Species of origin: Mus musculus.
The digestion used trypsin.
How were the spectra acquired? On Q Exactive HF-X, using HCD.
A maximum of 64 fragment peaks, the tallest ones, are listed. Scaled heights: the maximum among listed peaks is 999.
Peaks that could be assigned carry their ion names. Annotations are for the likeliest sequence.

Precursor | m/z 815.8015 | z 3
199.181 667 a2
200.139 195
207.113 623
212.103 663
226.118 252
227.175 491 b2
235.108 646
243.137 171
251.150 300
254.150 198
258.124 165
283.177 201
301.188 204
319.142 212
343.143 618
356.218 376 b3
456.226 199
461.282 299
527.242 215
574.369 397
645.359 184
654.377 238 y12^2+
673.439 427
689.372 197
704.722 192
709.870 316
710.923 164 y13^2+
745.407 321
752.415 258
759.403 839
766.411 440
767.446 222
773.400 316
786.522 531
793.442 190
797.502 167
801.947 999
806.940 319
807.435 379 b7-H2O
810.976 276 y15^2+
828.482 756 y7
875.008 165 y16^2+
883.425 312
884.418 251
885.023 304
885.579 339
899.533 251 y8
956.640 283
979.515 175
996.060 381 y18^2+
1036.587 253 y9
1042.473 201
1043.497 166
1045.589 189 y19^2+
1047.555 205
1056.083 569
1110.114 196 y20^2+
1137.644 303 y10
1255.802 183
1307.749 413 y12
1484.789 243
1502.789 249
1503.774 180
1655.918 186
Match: LLEVNQQSLLGLTHAEAVQLLR
Reliability: 99%
Could also be: none found
Mods: none
Chemical formula: C108H185N31O33
Calculated mass: 2444.3751 Da
Mass error: +3.1 ppm
Bonds covered: 11 of 21
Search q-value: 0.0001
From protein: Protein scribble homolog (Scrib, Q80U72)
Location: 1143-1164
Species: Mus musculus